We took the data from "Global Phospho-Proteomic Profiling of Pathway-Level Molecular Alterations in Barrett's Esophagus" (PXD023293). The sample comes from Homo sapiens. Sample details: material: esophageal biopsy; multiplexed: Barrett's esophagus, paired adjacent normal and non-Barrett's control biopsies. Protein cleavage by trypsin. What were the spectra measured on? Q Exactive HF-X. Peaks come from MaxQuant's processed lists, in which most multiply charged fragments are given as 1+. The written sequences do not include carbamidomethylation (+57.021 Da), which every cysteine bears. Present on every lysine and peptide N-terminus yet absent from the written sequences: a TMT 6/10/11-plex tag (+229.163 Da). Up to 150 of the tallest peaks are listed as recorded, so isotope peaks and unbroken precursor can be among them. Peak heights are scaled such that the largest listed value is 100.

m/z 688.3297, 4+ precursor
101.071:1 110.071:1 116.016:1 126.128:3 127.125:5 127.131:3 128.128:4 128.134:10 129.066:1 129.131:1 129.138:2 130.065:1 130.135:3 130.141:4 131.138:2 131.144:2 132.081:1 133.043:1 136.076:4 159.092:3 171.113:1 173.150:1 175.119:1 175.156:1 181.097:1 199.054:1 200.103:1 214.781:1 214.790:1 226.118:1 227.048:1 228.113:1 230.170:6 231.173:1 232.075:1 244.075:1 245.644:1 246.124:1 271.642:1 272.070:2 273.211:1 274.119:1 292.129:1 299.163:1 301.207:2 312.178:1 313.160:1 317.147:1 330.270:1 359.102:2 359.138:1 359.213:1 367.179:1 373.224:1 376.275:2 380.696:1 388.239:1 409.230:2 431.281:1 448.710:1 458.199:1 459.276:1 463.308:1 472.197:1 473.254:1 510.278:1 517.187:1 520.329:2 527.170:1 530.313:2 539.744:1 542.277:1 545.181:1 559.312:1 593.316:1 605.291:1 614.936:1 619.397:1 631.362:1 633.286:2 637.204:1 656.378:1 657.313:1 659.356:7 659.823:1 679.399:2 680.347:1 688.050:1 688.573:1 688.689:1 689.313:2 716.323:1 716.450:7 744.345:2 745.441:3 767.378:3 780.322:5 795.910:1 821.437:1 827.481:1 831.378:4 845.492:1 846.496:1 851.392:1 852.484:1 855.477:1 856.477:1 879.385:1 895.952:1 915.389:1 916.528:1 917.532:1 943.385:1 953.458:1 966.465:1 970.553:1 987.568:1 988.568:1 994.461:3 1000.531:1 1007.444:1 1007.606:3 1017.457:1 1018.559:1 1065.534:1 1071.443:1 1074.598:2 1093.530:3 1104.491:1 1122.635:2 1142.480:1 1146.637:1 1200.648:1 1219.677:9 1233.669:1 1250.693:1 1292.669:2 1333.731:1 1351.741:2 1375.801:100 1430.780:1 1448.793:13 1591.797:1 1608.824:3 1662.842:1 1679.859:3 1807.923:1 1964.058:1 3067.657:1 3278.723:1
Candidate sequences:
  ENCM[Oxidation]YQACPTQDCNKK, probability 99%
Chemical formula: C104[13C]12H187N28[15N]3O37S4
Calculated monoisotopic mass: 2749.2901 Da
Intensity explained: 32%
Cleavages seen: 13 of 15
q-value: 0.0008
Source protein: Replication protein A 70 kDa DNA-binding subunit (RPA1, P27694)
Residues: 474-489
Taxon: Homo sapiens
Fragment annotation: 376.275 is y1; 1007.606 is y4; 1122.635 is y5; 1250.693 is y6; 1351.741 is y7; 1448.793 is y8; 1608.824 is y9; 1679.859 is y10; 1807.923 is y11; 359.213 is b1; 473.254 is b2; 633.286 is b3; 780.322 is b4; 943.385 is b5; 1071.443 is b6; 1142.480 is b7; 1233.669 is y6-NH3; 1333.731 is y7-H2O; 1430.780 is y8-H2O; 1591.797 is y9-NH3; 795.910 is y9-H2O++; 1662.842 is y10-NH3; 895.952 is y11-NH3++; 716.323 is b4-CH4SO; 879.385 is b5-CH4SO; 1007.444 is b6-CH4SO; 605.291 is a3; 915.389 is a5; 101.071 is immonium Q; 133.043 is immonium C(cam); 136.076 is immonium Y; 230.170 is whole tag; 126.128 is reporter ion; 127.125 is reporter ion; 127.131 is reporter ion; 128.128 is reporter ion; 128.134 is reporter ion; 129.131 is reporter ion; 129.138 is reporter ion; 130.135 is reporter ion; 130.141 is reporter ion; 131.138 is reporter ion; 131.144 is reporter ion; 231.173 is whole tag 13C